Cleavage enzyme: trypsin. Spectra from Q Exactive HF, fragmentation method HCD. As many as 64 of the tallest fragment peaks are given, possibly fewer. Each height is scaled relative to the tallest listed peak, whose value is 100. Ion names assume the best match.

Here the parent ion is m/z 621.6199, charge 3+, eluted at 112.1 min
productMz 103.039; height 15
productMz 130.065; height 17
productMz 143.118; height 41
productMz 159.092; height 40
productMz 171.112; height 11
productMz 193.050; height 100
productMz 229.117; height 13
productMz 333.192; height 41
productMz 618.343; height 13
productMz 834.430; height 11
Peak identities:
333.192  y2+ +WK
618.343  y4+ +WV
834.430  y6+ +SE
171.112  b2+ +AV
143.118  a2+
159.092  imm(W)
Top hit: AVNDNWGNGTSEWVWK (prob. 90%)
Mods: none
Molecular formula: C84H115N23O26
Mass error: -0.3 ppm
Backbone bonds with an ion: 4 of 15
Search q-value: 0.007
Residues whose order the peaks leave open: A1-V2, N3-T10, S11-E12, W13-V14, W15-K16